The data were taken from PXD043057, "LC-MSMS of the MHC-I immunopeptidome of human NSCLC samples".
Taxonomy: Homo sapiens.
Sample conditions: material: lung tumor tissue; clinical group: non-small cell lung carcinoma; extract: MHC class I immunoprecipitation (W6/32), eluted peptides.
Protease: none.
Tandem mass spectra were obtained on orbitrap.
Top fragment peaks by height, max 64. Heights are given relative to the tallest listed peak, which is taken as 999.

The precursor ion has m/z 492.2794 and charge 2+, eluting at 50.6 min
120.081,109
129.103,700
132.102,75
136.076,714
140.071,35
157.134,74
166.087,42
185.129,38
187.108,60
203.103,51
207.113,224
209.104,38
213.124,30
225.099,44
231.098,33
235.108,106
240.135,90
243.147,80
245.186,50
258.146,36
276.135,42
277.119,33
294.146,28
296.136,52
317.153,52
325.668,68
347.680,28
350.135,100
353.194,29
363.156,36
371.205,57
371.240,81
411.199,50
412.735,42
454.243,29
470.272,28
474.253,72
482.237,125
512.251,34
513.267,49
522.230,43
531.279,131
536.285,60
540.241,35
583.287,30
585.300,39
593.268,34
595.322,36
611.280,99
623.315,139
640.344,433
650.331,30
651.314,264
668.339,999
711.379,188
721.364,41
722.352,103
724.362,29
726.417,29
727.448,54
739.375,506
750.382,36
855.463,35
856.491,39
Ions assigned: 668.339 is b(6), 739.375 is b(7), 640.344 is a(6), 651.314 is b(6)-NH3, 711.379 is a(7), 531.279 is b(5), 722.352 is b(7)-NH3, 240.135 is b(2)-H2O, 132.102 is y(1), 325.668 is b(6)-H2O++, 296.136 is internal-SHA, 411.199 is internal-SVSH, 245.186 is y(2), 513.267 is b(5)-H2O, 721.364 is b(7)-H2O, 258.146 is b(2), 855.463 is y(8), 650.331 is b(6)-H2O, 726.417 is y(7)
Matches:
1) KESVSHAIL	high
Elemental formula: C43H74N12O14 | Calculated monoisotopic mass: 982.5447 Da | Bonds covered: 6 of 8 | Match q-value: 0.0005 | Source protein: Guanylate-binding protein 5 (GBP5, Q96PP8) | Position in protein: 466-474 | Organism: Homo sapiens | Observed mass: 982.544 Da